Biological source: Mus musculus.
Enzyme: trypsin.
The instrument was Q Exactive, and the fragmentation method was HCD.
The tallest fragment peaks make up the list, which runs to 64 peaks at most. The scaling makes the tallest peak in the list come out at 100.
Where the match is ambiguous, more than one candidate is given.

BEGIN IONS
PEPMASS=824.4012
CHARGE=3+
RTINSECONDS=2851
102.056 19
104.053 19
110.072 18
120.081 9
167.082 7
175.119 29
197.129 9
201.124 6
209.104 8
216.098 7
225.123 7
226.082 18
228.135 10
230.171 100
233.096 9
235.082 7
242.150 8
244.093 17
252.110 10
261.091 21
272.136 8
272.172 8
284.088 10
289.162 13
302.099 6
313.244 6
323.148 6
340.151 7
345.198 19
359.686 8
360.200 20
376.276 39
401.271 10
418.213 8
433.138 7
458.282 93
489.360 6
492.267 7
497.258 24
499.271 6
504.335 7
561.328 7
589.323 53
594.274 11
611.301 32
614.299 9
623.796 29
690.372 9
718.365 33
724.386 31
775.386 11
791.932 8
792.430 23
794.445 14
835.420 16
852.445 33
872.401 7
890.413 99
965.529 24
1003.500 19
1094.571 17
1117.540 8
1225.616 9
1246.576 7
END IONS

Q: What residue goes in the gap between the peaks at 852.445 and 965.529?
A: Here the gap is 113.084, a match for leucine or isoleucine (L/I) with its residue mass of 113.084.

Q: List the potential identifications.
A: (+229.16)-K(+100.02)MEGDLNEMEIQLNHANR
Assignment confidence: high

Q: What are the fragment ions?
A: 175.12 y1 +R, 289.16 y2 +N, 360.20 y3 +A, 497.26 y4 +H, 611.30 y5 +N, 724.39 y6 +L, 852.45 y7 +Q, 965.53 y8 +I, 1094.57 y9 +E, 1225.62 y10 +M, 458.28 b1 +(+229.16)-K(+100.02), 589.32 b2 +M, 718.37 b3 +E, 359.69 b3^2, 775.39 b4 +G, 890.41 b5 +D, 1003.50 b6 +L, 1117.54 b7 +N, 1246.58 b8 +E, 623.80 b8^2, 272.14 y2-17, 594.27 y5-17, 835.42 y7-17, 418.21 y7-17^2, 872.40 b5-18, 561.33 a2, 690.37 a3, 209.10 internal HA, 216.10 internal NE-28, 226.08 internal NE-18, 228.14 internal LN, 233.10 internal ME-28, 242.15 internal IQ, 244.09 internal NE, 252.11 internal NH, 261.09 internal ME, 284.09 internal EGD-18, 302.10 internal EGD, 323.15 internal NHA, 433.14 internal MEGD, 102.06 imm. E, 104.05 imm. M, 110.07 imm. H, 230.17 intact tag

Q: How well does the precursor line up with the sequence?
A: Calculation gives m/z 824.4001, hence an error of +1.4 ppm.